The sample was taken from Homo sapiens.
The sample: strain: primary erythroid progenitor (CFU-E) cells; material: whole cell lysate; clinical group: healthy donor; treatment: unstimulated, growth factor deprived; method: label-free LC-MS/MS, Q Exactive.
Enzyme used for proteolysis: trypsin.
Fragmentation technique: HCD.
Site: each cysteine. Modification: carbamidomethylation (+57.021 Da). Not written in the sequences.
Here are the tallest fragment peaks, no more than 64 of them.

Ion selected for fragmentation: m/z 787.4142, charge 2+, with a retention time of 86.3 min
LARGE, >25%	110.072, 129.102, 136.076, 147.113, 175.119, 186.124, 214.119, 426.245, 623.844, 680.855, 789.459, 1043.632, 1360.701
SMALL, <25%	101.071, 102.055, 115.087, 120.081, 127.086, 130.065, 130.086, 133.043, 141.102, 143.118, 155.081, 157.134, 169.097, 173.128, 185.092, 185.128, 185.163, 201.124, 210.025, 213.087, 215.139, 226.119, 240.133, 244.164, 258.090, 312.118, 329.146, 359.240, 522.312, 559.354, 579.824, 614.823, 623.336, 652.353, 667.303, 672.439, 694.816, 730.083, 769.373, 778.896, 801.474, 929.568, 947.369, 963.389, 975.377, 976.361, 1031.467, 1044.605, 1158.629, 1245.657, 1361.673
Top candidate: NVDSN[+0.9840]NKELSIAIR
Probability: 0.80
Also possible: NVDSNN[+0.9840]KELSIAIR - 0.15
Annotation for the leading candidate: immonium E 102.055 | y1 175.119 | a2 186.124 | b2 214.119 | b3-NH3 312.118 | b3 329.146 | y3 359.240 | y9++ 522.312 | y5 559.354 | y10++ 579.824 | y11-NH3++ 614.823 | y11++ 623.336 | y6 672.439 | y12++ 680.855 | precursor-NH3++ 778.896 | y7 801.474 | y8 929.568 | y9 1043.632 | y10 1158.629 | y11 1245.657 | y12 1360.701